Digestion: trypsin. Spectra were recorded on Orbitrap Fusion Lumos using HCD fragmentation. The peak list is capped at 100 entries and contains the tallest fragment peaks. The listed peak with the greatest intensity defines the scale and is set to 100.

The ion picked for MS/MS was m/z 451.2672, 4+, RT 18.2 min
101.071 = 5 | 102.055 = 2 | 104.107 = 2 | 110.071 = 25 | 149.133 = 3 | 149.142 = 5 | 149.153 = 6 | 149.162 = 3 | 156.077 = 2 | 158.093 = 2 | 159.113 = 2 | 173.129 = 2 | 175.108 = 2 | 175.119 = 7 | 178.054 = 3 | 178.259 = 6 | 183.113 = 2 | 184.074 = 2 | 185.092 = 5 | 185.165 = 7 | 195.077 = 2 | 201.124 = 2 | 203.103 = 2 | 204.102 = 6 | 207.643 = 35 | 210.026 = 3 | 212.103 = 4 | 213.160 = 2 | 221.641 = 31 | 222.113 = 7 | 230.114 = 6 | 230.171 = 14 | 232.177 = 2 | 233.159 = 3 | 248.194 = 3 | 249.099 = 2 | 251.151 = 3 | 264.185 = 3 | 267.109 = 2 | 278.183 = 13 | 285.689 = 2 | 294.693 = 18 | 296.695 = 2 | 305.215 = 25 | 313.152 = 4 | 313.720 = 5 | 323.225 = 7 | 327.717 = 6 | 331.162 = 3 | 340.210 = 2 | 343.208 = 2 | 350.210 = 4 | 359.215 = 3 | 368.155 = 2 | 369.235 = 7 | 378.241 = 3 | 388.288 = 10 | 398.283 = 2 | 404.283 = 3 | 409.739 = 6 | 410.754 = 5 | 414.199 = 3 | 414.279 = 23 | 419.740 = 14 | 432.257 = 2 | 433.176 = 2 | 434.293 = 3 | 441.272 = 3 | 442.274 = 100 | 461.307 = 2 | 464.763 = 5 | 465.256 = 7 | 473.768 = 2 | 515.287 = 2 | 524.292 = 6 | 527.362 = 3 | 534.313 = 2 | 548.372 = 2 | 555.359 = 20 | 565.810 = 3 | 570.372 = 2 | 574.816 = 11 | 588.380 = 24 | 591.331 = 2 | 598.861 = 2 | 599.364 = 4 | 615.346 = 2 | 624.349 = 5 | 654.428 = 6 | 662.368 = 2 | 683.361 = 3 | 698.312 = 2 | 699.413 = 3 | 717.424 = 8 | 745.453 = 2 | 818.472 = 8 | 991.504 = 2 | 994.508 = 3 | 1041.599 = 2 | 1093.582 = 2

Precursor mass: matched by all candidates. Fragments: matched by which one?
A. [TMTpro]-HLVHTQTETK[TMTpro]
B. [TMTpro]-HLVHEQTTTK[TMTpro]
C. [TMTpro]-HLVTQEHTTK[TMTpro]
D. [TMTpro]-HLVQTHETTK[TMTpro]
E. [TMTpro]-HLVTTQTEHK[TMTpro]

Option E. b and y ions with a match: 8 for A, 8 for B, 10 for C, 8 for D and 17 for E.

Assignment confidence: 0.99
Peaks accounted for:
588.380  y2
294.693  y2^2
717.424  y3
359.215  y3^2
818.472  y4
409.739  y4^2
473.768  y5^2
524.292  y6^2
574.816  y7^2
624.349  y8^2
442.274  b1
221.641  b1^2
555.359  b2
278.183  b2^2
654.428  b3
327.717  b3^2
378.241  b4^2
434.293  y1-NH3
570.372  y2-H2O
699.413  y3-H2O
350.210  y3-H2O^2
464.763  y5-H2O^2
465.256  y5-NH3^2
515.287  y6-H2O^2
565.810  y7-H2O^2
615.346  y8-H2O^2
369.235  b4-H2O^2
534.313  b7-H2O^2
414.279  a1
527.362  a2
173.129  internal VT-CO
175.108  internal TT-CO
183.113  internal VT-H2O
185.092  internal TT-H2O
185.165  internal LV-CO
201.124  internal VT
203.103  internal TT
212.103  internal TQ-H2O
213.160  internal LV
230.114  internal TQ
249.099  internal EH-H2O
267.109  internal EH
313.152  internal TTQ-H2O
331.162  internal TTQ
368.155  internal TEH
101.071  immonium Q
102.055  immonium E
110.071  immonium H
305.215  cleaved tag